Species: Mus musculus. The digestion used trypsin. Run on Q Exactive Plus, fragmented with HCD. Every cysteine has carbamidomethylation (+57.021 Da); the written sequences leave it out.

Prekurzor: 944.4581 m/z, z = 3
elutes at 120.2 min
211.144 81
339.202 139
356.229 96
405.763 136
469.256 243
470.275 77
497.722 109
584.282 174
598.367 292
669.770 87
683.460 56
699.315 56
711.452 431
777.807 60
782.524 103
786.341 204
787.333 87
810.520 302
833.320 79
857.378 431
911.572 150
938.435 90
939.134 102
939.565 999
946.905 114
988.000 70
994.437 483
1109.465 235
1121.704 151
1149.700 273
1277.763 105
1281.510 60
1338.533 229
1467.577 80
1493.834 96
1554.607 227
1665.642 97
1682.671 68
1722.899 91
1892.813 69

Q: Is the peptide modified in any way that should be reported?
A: Yes; deamidation on N18.

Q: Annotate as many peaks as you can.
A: 469.256 -> y3 +FFR, 584.282 -> y4 +D, 699.315 -> y5 +D, 786.341 -> y6 +S, 857.378 -> y7 +A, 994.437 -> y8 +H, 497.722 -> y8(2+), 1109.465 -> y9 +N(+0.98), 1281.510 -> y11 +GD, 1338.533 -> y12 +G, 669.770 -> y12(2+), 1467.577 -> y13 +E, 1554.607 -> y14 +S, 777.807 -> y14(2+), 1682.671 -> y15 +Q, 1892.813 -> y17 +PI, 946.905 -> y17(2+), 598.367 -> b6, 711.452 -> b7 +I, 356.229 -> b7(2+), 810.520 -> b8 +V, 405.763 -> b8(2+), 939.565 -> b9 +E, 1149.700 -> b11 +PI, 1277.763 -> b12 +Q, 1493.834 -> b14 +SE, 1722.899 -> b17 +GGD, 988.000 -> b19(2+) +N(+0.98)H, 1665.642 -> y15-NH3, 833.320 -> y15-NH3(2+), 683.460 -> a7, 782.524 -> a8, 911.572 -> a9, 1121.704 -> a11, 211.144 -> int(PI), 339.202 -> int(PIQ)

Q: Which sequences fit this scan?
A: RTVAGIIVEPIQSEGGDN(+0.98)HASDDFFR (almost certain)

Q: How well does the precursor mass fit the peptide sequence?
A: theoretical_mz=944.4580; error=+0.1 ppm.

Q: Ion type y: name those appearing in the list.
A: y3, y4, y5, y6, y7, y8, y9, y11, y12, y13, y14, y15 and y17.

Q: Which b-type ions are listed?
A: b6, b7, b8, b9, b11, b12, b14, b17 and b19.

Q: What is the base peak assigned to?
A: At m/z 939.565 the ion is b9, which denotes the first 9 residues (RTVAGIIVE), charge 1+.